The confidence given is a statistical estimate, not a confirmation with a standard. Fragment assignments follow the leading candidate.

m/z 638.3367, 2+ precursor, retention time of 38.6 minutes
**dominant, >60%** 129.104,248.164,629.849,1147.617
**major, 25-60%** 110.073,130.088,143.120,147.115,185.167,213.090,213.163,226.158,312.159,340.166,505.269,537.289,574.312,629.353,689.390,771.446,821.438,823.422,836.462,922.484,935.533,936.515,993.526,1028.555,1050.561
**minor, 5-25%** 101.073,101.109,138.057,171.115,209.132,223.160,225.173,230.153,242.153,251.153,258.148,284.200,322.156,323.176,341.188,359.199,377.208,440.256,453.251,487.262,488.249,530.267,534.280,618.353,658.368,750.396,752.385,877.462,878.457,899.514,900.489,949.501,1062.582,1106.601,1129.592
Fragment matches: 147.115 (y1); 534.280 (y4); 752.385 (y6); 823.422 (y7); 936.515 (y8); 537.289 (y9²⁺); 340.166 (b3); 453.251 (b4); 129.104 (y1-H2O); 130.088 (y1-NH3); 258.148 (y2-NH3); 322.156 (b3-H2O); 101.073 (imm(Q)); 101.109 (imm(K)); 110.073 (imm(H))
Best match: TTHLAAFMQQK
Reliability: 99%
Could also be: none found
Theoretical neutral mass: 1274.6441 Da
Share of listed intensity explained: 27%
Cleavages seen: 6 of 10
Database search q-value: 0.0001
Measured neutral mass: 1274.659 Da
Residues whose order the peaks leave open: A6-F7, M8-Q10
Further peaks fit a co-eluting peptide: AVIATAQQYGVR (2+, m/z 638.86): 171.115 (b2); 284.200 (b3); 750.396 (y6); 821.438 (y7); 922.484 (y8); 993.526 (y9)

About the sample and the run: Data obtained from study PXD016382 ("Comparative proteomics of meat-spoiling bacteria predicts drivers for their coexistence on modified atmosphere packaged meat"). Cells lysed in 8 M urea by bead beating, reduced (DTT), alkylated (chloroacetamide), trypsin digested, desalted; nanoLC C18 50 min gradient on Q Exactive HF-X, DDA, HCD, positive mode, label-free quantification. Recorded for this sample: material: bacterial cells; medium: meat simulation medium; time: exponential growth phase. Digestion of the proteins employed trypsin. Instrument: Q Exactive HF-X (fragmentation by HCD).